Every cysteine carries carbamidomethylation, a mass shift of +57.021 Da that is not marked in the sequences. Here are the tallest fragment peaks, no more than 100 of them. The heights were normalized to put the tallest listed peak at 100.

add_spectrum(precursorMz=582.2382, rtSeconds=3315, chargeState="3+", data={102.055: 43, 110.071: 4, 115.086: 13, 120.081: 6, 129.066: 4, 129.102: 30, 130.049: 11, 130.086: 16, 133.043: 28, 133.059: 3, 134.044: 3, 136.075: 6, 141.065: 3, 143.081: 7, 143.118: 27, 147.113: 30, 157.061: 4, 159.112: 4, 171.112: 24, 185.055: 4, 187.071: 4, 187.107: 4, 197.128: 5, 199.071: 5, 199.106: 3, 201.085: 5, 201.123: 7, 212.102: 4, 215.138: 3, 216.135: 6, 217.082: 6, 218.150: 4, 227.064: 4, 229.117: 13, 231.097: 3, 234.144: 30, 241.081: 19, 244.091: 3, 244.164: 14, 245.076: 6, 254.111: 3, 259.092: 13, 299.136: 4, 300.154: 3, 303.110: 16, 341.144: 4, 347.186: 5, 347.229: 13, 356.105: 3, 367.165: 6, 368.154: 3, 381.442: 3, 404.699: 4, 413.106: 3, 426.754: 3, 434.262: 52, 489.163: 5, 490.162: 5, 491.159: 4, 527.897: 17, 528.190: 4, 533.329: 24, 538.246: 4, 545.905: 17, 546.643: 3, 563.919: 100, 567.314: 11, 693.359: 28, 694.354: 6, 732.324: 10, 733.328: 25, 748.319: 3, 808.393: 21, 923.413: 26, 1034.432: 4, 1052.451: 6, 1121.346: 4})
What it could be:
1. AACSSSEEDDCVSLSK [99%]
Modified residues: only the fixed ones
Elemental formula: C66H109N19O32S2
Mass error: +0.0 ppm
From protein: Mitochondrial fission regulator 1-like (MTFR1L, Q9H019)
Position in protein: 220-235
Organism: Homo sapiens
Neutral mass: 1743.693 Da
Fragment assignments: E immonium (102.055); a2 (115.086); y1-H2O (129.102); y1-NH3 (130.086); C(cam) immonium (133.043); b2 (143.081); y1 (147.113); y2-H2O (216.135); y2 (234.144); b3 (303.110); y6 2+ (347.186); y3 (347.229); y7 2+ (404.699); y4 (434.262); DDCV internal (490.162); y5 (533.329); y6 (693.359); y7 (808.393); y8 (923.413); y9 (1052.451)

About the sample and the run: Species sampled: Homo sapiens. The sample: material: colorectal tissue, microdissected cells (FFPE); clinical group: adenoma. The peptides result from digestion with trypsin. Fragmentation = HCD.